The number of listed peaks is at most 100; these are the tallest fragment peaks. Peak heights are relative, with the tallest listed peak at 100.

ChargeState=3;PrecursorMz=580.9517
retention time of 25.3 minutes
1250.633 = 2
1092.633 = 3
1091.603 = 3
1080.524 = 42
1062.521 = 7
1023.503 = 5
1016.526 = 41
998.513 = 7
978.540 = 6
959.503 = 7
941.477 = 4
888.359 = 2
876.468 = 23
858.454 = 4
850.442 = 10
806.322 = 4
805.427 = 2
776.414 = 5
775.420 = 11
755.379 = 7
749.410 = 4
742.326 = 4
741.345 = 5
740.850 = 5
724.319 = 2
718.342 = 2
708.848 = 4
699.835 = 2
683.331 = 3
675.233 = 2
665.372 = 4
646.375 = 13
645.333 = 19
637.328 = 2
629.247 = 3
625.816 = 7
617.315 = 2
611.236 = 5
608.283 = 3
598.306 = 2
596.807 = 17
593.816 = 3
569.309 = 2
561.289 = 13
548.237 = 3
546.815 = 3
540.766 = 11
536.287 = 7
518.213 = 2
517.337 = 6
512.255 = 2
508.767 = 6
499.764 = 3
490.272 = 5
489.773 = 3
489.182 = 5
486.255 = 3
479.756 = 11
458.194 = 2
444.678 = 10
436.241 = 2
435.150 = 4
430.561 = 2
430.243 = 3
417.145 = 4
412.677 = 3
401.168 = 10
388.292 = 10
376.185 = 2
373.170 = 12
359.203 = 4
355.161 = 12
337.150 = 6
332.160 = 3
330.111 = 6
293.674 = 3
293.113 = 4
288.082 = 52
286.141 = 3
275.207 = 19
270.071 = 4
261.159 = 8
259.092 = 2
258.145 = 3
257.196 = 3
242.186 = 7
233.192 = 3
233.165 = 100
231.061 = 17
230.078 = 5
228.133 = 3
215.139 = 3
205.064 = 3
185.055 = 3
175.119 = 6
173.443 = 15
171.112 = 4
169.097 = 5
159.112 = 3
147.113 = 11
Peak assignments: a2 (233.165) | internal DN(deam)G (288.082) | y9 (1080.524) | y9-CH4SO (1016.526) | y7 (876.468) | y2 (275.207) | y5 (646.375) | y9^2 (540.766) | y6 (775.420) | y1 (147.113) | y3 (388.292) | internal IDN(deam)G (401.168) | b2 (261.159) | y9-H2O (1062.521) | y8-CH4SO (959.503) | y11^2 (625.816) | y4 (517.337) | y9-CH4SO^2 (508.767) | y8 (1023.503) | y13^2 isotope (741.345) | y13^2 (740.850) | internal TEEE (489.182) | y7-H2O (858.454) | y13-CH4SO^2 (708.848) | b5 (548.237) | internal GIG (228.133) | y12^2 (683.331) | y11-CH4SO^2 (593.816) | y2-H2O (257.196) | internal N(deam)GI (286.141) | y8^2 (512.255) | b7 (718.342) | y11 (1250.633) | b3 (376.185)
Peptide: FIDN(deam)GIGM(ox)TEEEIKK
Assignment confidence: confident, 99%
Close rivals: -
Mods: deamidation on N4 and oxidation on M8
Elemental formula: C75H121N17O28S
Mass error: +2.6 ppm
Matched intensity: 56%
Cleavages seen: 13 of 14
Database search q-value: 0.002
Protein match: Heat shock protein 90 (Heat shock protein HtpG)(High temperature protein G) (htpG, Q18D10)
Location: 77-91
Organism: Clostridioides difficile
Measured neutral mass: 1739.833 Da

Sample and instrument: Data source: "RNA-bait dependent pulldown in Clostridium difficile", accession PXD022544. Species: Clostridioides difficile 630. Sample details: strain: 630; material: cell lysate; extract: RNA-bait pull-down eluate (streptavidin beads). Protein cleavage by trypsin. Acquired on Orbitrap Fusion with HCD.